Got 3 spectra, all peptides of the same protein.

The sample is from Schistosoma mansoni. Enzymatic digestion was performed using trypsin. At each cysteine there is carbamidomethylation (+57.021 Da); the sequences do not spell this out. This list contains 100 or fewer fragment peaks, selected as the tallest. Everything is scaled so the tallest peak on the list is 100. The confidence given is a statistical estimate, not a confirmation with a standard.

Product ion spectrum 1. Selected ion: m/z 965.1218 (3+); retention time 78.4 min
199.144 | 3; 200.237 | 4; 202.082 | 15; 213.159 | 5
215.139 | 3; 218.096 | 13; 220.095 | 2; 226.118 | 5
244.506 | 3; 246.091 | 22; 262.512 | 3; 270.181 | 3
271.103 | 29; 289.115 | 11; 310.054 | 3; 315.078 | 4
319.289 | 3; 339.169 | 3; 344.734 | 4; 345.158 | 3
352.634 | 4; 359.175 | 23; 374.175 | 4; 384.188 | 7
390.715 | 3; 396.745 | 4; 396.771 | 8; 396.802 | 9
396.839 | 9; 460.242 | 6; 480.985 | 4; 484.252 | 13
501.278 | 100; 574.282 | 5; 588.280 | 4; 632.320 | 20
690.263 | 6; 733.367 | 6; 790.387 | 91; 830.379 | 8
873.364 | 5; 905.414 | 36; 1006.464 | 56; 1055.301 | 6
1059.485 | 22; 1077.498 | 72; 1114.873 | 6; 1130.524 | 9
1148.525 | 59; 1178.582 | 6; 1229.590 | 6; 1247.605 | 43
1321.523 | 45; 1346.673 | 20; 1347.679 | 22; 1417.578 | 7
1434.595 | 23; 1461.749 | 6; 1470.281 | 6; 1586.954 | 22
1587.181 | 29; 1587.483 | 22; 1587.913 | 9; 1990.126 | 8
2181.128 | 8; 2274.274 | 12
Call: NMITGANQMECAILVVAATDGTMPQTR
Assignment confidence: 90%
Peak labels: 199.144 (internal VV); 213.159 (internal LV); 215.139 (internal IT); 218.096 (a2); 226.118 (internal PQ); 246.091 (b2); 270.181 (internal VVA); 345.158 (internal CAI); 359.175 (b3); 484.252 (y4-17); 501.278 (y4); 588.280 (b6); 632.320 (y5); 733.367 (y6); 790.387 (y7); 830.379 (b8); 905.414 (y8); 1006.464 (y9); 1059.485 (y10-18); 1077.498 (y10); 1130.524 (y11-18); 1229.590 (y12-18); 1247.605 (y12); 1321.523 (b12); 1346.673 (y13); 1347.679 (y13 isotope); 1417.578 (b13-17)

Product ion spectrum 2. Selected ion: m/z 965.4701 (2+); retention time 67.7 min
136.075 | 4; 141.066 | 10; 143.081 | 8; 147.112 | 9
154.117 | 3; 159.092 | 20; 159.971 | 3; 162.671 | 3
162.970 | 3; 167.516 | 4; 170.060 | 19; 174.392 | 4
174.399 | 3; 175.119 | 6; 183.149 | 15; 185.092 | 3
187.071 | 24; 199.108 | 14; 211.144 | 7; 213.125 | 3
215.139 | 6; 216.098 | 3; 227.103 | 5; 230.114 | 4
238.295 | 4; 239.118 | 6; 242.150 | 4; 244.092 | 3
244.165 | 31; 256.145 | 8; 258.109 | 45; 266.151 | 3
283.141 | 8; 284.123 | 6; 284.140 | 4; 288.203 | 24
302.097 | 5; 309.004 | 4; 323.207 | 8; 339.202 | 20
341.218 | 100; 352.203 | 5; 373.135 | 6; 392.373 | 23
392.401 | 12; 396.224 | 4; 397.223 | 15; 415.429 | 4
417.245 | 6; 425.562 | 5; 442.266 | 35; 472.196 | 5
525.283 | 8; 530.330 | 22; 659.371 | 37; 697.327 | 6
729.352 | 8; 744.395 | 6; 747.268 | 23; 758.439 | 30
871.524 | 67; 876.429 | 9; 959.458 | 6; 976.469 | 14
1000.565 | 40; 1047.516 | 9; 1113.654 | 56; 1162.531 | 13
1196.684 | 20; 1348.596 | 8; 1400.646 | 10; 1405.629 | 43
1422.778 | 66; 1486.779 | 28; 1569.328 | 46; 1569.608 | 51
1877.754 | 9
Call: ADAADPEM[Oxidation]LELVELEIR
Assignment confidence: 90%
Peak labels: 175.119 (y1); 187.071 (b2); 230.114 (a3); 258.109 (b3); 284.123 (internal ADP); 288.203 (y2); 373.135 (internal DAAD); 417.245 (y3); 530.330 (y4); 659.371 (y5); 729.352 (internal PEM[Oxidation]LEL); 758.439 (y6); 871.524 (y7); 1000.565 (y8); 1113.654 (y9); 1196.684 (y10-64); 1422.778 (y12-64); 1486.779 (y12)
Probable second peptide in the scan: WPLQGWDATFGGGDTPPK (2+, m/z 965.46): 147.112 (y1); 244.165 (y2); 284.140 (b2); 341.218 (y3); 397.223 (b3); 442.266 (y4); 525.283 (b4); 976.469 (y10); 1047.516 (y11); 1162.531 (y12); 1405.629 (y14)

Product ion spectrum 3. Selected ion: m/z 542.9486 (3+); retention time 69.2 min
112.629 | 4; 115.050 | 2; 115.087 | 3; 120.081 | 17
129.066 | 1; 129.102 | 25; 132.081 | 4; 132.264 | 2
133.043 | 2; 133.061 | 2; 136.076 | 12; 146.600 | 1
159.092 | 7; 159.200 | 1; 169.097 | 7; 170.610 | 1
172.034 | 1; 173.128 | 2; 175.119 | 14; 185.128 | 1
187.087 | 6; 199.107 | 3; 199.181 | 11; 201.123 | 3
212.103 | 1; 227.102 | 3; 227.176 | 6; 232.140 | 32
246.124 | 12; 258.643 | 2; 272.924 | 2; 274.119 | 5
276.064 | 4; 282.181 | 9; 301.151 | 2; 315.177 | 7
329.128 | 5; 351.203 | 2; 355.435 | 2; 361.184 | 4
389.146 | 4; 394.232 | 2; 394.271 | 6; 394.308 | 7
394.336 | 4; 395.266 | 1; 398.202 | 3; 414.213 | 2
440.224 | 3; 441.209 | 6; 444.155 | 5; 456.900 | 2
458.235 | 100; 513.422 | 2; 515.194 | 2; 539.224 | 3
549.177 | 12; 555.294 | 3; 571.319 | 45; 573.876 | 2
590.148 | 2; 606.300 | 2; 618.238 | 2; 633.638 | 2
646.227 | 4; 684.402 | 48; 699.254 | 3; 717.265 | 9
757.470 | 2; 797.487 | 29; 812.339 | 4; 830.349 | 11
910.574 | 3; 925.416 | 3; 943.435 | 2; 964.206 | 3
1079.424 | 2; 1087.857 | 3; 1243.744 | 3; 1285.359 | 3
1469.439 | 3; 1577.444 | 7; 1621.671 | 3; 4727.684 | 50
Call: SWDCPAILILPEGR
Assignment confidence: 99%
Peak labels: 133.043 (imm C(cam)); 159.092 (imm W); 169.097 (internal PA); 175.119 (y1); 185.128 (internal AI); 199.107 (internal PE-28); 199.181 (internal IL-28); 227.102 (internal PE); 227.176 (internal IL); 232.140 (y2); 246.124 (a2); 274.119 (b2); 276.064 (internal DC); 282.181 (internal PAI); 329.128 (internal CPA); 361.184 (y3); 389.146 (b3); 395.266 (internal PAIL); 440.224 (y4-18); 441.209 (y4-17); 444.155 (internal DCPA); 458.235 (y4); 549.177 (b4); 571.319 (y5); 618.238 (a5); 646.227 (b5); 684.402 (y6); 699.254 (b6-18); 717.265 (b6); 797.487 (y7); 812.339 (b7-18); 830.349 (b7); 910.574 (y8); 925.416 (b8-18); 943.435 (b8)

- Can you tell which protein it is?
  Elongation factor Tu (G4V780).

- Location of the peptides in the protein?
  NMITGANQMECAILVVAATDGTMPQTR (126-152), ADAADPEMLELVELEIR (173-189), SWDCPAILILPEGR (370-383).

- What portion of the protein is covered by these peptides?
  13% (58 of 438 residues).